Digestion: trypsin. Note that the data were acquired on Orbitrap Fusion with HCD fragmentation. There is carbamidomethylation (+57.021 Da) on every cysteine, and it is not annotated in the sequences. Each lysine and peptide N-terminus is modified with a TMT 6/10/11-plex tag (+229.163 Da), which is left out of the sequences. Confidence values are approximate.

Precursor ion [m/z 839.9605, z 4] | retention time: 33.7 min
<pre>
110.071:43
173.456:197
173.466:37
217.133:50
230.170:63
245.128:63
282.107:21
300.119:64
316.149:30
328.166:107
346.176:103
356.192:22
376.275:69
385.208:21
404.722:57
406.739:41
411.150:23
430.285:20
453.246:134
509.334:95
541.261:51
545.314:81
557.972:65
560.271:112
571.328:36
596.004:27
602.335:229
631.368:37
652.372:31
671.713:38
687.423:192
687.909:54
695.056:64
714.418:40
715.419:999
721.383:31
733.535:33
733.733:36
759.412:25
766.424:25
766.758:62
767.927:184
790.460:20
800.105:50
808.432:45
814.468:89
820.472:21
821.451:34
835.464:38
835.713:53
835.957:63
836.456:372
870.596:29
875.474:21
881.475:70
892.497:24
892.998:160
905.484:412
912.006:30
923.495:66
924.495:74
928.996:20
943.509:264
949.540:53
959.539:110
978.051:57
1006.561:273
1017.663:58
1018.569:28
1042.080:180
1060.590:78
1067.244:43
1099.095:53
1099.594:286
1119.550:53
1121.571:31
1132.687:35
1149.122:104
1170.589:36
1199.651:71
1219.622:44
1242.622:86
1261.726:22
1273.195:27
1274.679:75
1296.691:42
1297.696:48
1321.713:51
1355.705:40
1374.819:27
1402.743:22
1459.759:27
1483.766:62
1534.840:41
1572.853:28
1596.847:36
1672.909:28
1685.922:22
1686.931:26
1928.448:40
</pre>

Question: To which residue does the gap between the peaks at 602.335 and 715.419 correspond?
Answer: Gap 113.084: leucine or isoleucine (L/I), residue mass 113.084.

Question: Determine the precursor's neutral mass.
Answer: Taking the proton mass 1.00728 off the m/z and then multiplying by 4 gives 3355.813 Da.

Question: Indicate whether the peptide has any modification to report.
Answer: No modifications to list.

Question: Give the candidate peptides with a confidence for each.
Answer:
- SLDGIPFTVDAGGLIHCIEDFHKK: 0.99

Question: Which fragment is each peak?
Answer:
imm(H)	110.071
PF-28 internal	217.133
whole tag	230.170
PF internal	245.128
TVD internal	316.149
PFT-18 internal	328.166
PFT internal	346.176
y1	376.275
b2	430.285
y4^2+	509.334
b3	545.314
y9^3+	557.972
PFTVD internal	560.271
b4	602.335
y6^2+	631.368
y12^3+	652.372
a5	687.423
y7^2+	687.909
y14^3+	695.056
b5	715.419
y2	733.535
y8-17^2+	759.412
y16^3+	766.424
y16^3+ 13C	766.758
y8^2+	767.927
y17^3+	800.105
p-18^4+	835.464
p-17^4+	835.713
p-17^4+ 13C	835.957
y9^2+	836.456
y3	870.596
y19^3+	881.475
y10^2+	892.998
b16^2+	912.006
y11^2+	949.540
b7	959.539
y12^2+	978.051
y13^2+	1006.561
y4	1017.663
y14^2+	1042.080
b8	1060.590
y15^2+	1099.594
y5	1132.687
y16^2+	1149.122
b20^2+	1170.589
y17^2+	1199.651
y6	1261.726
y18^2+	1273.195
b10	1274.679
y19^2+	1321.713
y7	1374.819
b12	1402.743
b13	1459.759
y8	1534.840
b14	1572.853
b15	1685.922
b15 13C	1686.931

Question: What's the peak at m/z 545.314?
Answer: The signal at m/z 545.314 corresponds to b3, namely the first 3 residues (SLD), charge 1+.

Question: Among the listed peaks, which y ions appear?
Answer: y1, y2, y3, y4, y5, y6, y7, y8, y9, y10, y11, y12, y13, y14, y15, y16, y17, y18 and y19.

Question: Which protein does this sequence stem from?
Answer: Lipoma-preferred partner (LPP, Q93052), residues 508 to 531.